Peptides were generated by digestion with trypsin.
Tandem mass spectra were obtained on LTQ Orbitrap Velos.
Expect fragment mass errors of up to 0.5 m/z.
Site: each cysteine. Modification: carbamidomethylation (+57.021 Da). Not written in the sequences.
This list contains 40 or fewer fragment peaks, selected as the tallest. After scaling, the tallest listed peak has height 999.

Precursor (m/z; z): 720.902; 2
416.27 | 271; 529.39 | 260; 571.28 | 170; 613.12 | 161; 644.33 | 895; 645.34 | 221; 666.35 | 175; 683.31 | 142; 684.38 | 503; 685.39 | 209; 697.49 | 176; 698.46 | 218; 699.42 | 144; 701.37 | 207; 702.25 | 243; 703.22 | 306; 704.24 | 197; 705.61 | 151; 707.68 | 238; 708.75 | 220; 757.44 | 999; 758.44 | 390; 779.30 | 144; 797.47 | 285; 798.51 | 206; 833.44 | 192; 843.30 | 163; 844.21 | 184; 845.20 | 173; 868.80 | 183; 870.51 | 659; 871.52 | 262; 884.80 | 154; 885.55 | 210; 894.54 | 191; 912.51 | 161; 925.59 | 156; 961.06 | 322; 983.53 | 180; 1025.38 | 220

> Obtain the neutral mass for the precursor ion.
Applying (m/z − 1.00728) × 2 yields 1439.789 Da.

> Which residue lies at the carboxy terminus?
R (arginine).

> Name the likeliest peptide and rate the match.
1. VAGDDLLLDIIQR - 0.99

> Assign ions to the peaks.
y6 (757.44); y5 (644.33); y7 (870.51); b7 (684.38); y6 iso1 (758.44); b8 (797.47); y3 (416.27); y7 iso1 (871.52); y4 (529.39); y5 iso1 (645.34); b7 iso1 (685.39); b9-H2O (894.54); y8 (983.53); b7-H2O (666.35); b6 (571.28); b9 (912.51)

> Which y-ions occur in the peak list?
y3, y4, y5, y6, y7 and y8.

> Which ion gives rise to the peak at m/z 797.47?
m/z 797.47, ion b8, the first 8 residues (VAGDDLLL), charge 1+.

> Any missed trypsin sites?
There are none.